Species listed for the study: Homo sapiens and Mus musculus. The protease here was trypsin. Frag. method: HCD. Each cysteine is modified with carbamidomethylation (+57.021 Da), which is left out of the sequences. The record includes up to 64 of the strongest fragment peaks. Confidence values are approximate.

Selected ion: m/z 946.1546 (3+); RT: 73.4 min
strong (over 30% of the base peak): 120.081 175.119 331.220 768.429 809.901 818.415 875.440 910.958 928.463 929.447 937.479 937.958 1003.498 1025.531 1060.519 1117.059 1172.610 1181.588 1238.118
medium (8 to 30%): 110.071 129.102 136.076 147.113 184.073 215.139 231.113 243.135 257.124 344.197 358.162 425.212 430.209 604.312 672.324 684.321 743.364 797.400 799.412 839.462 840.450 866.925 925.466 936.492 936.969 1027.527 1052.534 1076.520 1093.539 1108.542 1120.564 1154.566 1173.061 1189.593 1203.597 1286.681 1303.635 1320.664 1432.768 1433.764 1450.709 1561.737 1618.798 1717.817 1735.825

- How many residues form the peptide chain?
  24 residues.

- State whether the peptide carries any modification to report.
  No reportable modification.

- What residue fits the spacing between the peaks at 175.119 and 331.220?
  Gap of 156.101 observed, consistent with residue mass 156.101 for arginine (R).

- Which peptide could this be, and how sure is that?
  FTLLELNNAANPAFNLFWAGWDRR [90%]

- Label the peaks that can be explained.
  - 120.081: imm. F
- 175.119: y1+
- 215.139: internal TL
- 231.113: b2-H2O+
- 243.135: internal LE
- 257.124: internal NAA
- 331.220: y2+
- 344.197: b3-H2O+
- 430.209: internal NPAF
- 672.324: y5-NH3+
- 743.364: y6-NH3+
- 809.901: y13-NH3++
- 818.415: y13++
- 866.925: y14-NH3++
- 875.440: y14++
- 910.958: y15++
- 929.447: y7-NH3+
- 937.479: y16-H2O++
- 937.958: y16-NH3++
- 1003.498: y17++
- 1060.519: y18++
- 1076.520: y8-NH3+
- 1093.539: y8+
- 1108.542: y19-NH3++
- 1117.059: y19++
- 1173.061: y20-NH3++
- 1181.588: y20++
- 1189.593: y9-NH3+
- 1238.118: y21++
- 1303.635: y10-NH3+
- 1320.664: y10+
- 1450.709: y11-NH3+
- 1618.798: y13-NH3+